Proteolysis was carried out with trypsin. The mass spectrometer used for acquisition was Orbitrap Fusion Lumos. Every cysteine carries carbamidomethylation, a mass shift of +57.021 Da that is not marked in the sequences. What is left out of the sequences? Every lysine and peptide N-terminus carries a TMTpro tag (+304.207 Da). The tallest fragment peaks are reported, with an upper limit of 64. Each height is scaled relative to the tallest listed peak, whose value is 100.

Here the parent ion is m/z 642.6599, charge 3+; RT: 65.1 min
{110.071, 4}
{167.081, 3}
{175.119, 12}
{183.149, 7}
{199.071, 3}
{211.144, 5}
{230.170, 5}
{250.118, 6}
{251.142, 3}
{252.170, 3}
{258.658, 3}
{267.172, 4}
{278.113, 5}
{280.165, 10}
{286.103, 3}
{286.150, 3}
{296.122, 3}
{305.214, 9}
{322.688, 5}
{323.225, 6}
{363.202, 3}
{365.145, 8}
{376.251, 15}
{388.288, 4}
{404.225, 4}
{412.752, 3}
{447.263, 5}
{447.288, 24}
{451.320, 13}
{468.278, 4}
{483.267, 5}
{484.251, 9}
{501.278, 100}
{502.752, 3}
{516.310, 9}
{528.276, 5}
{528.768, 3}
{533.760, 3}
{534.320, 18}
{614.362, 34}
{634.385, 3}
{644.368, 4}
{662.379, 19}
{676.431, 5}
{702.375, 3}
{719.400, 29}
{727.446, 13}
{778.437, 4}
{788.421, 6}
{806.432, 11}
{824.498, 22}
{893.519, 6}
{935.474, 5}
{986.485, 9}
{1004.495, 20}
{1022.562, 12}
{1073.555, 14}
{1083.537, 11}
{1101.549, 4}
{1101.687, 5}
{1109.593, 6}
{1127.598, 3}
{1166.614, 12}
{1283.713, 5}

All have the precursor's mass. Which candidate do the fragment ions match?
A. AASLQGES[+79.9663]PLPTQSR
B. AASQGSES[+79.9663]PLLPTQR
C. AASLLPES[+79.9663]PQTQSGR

B, which is AASQGSES[+79.9663]PLLPTQR. The matched b and y ions number 4 for A, 15 for B and 4 for C.

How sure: very high
Ions assigned:
y1	175.119
y3	404.225
y4	501.278
y4++	251.142
y5	614.362
y6	727.446
y7	824.498
y7++	412.752
b1	376.251
b2	447.288
b3	534.320
b4	662.379
b5	719.400
b6	806.432
b7	935.474
y2-NH3	286.150
y4-H2O	483.267
y4-NH3	484.251
y8-H3PO4	893.519
y8-H3PO4++	447.263
y9-H3PO4	1022.562
y10-H3PO4	1109.593
y11-H3PO4	1166.614
b3-H2O	516.310
b4-H2O	644.368
b5-NH3	702.375
b6-H2O	788.421
b8-H3PO4	1004.495
b9-H3PO4	1101.549
a4	634.385
a6	778.437
internal-PL-CO	183.149
internal-PL	211.144
whole tag	305.214